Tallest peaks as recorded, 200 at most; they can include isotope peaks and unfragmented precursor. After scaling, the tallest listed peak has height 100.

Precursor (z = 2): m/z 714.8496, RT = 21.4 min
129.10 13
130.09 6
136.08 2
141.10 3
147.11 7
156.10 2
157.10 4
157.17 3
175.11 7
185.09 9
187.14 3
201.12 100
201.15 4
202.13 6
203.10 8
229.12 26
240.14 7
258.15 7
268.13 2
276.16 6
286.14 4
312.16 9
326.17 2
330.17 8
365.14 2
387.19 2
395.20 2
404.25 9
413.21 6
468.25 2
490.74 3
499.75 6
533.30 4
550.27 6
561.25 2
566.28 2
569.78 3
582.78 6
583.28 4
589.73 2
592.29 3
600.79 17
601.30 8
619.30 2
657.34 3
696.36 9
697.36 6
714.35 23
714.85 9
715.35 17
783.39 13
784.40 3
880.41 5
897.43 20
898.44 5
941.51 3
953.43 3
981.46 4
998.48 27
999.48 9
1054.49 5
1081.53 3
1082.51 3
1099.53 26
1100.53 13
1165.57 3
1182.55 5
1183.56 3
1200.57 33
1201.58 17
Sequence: DITTTNSYEKEK
Est. probability: 0.99
PTMs: none
Molecular formula: C60H97N15O25
Monoisotopic mass: 1427.6780 Da
Precursor mass error: +4.6 ppm
Share of listed intensity explained: 80%
Cleavages seen: 11 of 11
Organism: Saccharomyces cerevisiae
Precursor neutral mass: 1427.685 Da
Specificity: one end was not made by the enzyme
Peak identities: y1-H2O 129.10 | y1-NH3 130.09 | imm(Y) 136.08 | y1 147.11 | TT-CO internal 175.11 | TT-H2O internal 185.09 | a2 201.12 | a2 isotope 202.13 | TT internal 203.10 | b2 229.12 | y2-H2O 258.15 | y2 276.16 | b3-H2O 312.16 | b3 330.17 | EKE internal 387.19 | y3 404.25 | b4-H2O 413.21 | y8-H2O++ 490.74 | y8++ 499.75 | y4 533.30 | y9++ 550.27 | y10-NH3++ 592.29 | y10++ 600.79 | y10++ isotope 601.30 | y11++ 657.34 | y5 696.36 | precursor++ 714.85 | y6 783.39 | y7-NH3 880.41 | y7 897.43 | y7 isotope 898.44 | y8-NH3 981.46 | y8 998.48 | y8 isotope 999.48 | y9-H2O 1081.53 | y9-NH3 1082.51 | y9 1099.53 | y9 isotope 1100.53 | y10-H2O 1182.55 | y10-H2O isotope 1183.56 | y10 1200.57 | y10 isotope 1201.58

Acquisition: Sample: Saccharomyces cerevisiae. The sample: material: mitochondria; genotype: fmp40 deletion; method: Orbitrap Exploris 480, DDA positive mode. The protease used was trypsin. MS/MS fragmentation: HCD.